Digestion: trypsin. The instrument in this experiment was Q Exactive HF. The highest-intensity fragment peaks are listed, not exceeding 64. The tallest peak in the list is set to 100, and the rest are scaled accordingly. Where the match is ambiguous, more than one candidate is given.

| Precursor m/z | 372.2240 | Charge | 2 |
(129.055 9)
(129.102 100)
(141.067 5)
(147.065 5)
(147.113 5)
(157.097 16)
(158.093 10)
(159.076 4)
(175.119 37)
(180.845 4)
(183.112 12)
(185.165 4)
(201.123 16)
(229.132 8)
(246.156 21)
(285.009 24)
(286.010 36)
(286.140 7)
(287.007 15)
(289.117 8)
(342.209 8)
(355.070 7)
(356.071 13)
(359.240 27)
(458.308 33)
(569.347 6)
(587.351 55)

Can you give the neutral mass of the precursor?
742.433 Da. Working: subtract the proton mass 1.00728 from the m/z, then multiply by 2.

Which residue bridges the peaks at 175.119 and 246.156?
The match is alanine (A): gap 71.037, residue mass 71.037.

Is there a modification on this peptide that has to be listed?
Modifications to report: none.

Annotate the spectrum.
175.119	y1
246.156	y2
359.240	y3
458.308	y4
587.351	y5
157.097	b2
286.140	b3
158.093	y1-NH3
229.132	y2-NH3
569.347	y5-H2O
129.102	a2

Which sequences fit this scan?
GVEVIAR - confident, 99%

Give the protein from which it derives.
Beta-cyclopiazonate dehydrogenase (ALT_7392, A0AAN4TCU9, Aspergillus lentulus), residues 255 to 261; it is shared, with other genes numbering 1.

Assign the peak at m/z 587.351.
m/z 587.351 is labelled y5, which refers to the last 5 residues (EVIAR), charge 1+.